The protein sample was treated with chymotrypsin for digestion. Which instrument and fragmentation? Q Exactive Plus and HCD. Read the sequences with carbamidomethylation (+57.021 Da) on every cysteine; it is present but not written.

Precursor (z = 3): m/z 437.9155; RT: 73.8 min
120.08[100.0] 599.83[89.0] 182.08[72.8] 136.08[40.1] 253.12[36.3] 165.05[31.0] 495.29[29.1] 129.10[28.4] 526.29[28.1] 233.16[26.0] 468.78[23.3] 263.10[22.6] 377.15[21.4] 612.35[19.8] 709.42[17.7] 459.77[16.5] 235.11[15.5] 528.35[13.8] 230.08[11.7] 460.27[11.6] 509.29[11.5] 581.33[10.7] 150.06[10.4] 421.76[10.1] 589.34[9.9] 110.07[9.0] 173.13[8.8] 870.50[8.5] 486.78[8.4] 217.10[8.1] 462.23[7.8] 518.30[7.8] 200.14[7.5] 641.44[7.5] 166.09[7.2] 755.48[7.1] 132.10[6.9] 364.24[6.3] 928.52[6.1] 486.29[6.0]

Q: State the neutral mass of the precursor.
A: Multiplying (m/z − 1.00728) by 3 gives a neutral mass of 1310.725 Da.

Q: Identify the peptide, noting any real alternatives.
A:
- IFDNLKKSIAY (0.99)

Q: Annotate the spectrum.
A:
mz,ion
120.08,imm F
136.08,imm Y
182.08,y1
230.08,internal-DN
233.16,a2
235.11,y2-H2O
253.12,y2
263.10,internal-FD
377.15,internal-FDN
459.77,y8-H2O^2
460.27,y8-NH3^2
468.78,y8^2
526.29,y9^2
581.33,y5
599.83,y10^2
709.42,y6
928.52,b8-H2O

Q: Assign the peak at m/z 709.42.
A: The ion at m/z 709.42 is y6, corresponding to the last 6 residues (KKSIAY), charge 1+.